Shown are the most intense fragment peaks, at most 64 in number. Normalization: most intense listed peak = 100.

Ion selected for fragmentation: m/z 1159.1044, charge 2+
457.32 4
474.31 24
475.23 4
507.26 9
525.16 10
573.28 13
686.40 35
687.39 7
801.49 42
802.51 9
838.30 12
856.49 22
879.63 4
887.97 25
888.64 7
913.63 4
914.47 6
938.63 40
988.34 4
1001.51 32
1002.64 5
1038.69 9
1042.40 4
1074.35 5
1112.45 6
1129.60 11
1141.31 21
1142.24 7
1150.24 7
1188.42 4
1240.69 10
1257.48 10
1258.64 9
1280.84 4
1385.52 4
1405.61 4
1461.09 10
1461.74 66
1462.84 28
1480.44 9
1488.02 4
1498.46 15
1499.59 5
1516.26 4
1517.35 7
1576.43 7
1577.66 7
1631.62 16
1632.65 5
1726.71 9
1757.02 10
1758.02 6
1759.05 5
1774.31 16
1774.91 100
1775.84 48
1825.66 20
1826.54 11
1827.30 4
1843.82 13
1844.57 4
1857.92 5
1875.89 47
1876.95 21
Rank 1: LGATVTPTDGFQQSIDLVNQGR
P(correct): 99%
Also possible: none close
PTMs: none; Precursor error: +10.0 ppm; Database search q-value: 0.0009; Protein's organism: Lactiplantibacillus plantarum
Fragment ions: y_4 474.31, y_5 +V 573.28, y_6 +L 686.40, y_7 +D 801.49, y_8 +I 914.47, y_9 +S 1001.51, y_10 +Q 1129.60, y_11 +Q 1257.48, y_13 +GF 1461.74, y_16 +PTD 1774.91, y_16²⁺ 887.97, y_17 +T 1875.89, y_17²⁺ 938.63, y_19²⁺ +TV 1038.69, b_9 856.49, b_10 +G 913.63, b_18 1843.82, y_4-NH3 457.32, y_11-NH3 1240.69, y_17-H2O 1857.92, b_6-H2O 525.16, b_9-H2O 838.30, b_11-H2O 1042.40, b_14-H2O 1385.52, precursor-H2O²⁺ 1150.24, y_4 M+1 475.23, y_6 M+1 687.39, y_7 M+1 802.51, y_9 M+1 1002.64, y_11 M+1 1258.64, y_13 M+1 1462.84, y_16 M+1 1775.84, y_17 M+1 1876.95

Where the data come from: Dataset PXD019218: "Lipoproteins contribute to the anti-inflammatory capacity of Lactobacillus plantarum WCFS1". Species of origin: Lactiplantibacillus plantarum WCFS1. Sample conditions: strain: WCFS1; material: culture supernatant proteins; medium: chemically defined medium; extract: TCA precipitation, SDS-PAGE gel slices; genotype: lgt deletion mutant; fraction: gel slice 5. Protease used: trypsin. Mass spectrometer: LTQ Orbitrap. Fragmentation method: CID. MS2 resolution: low (0.5 m/z tolerance).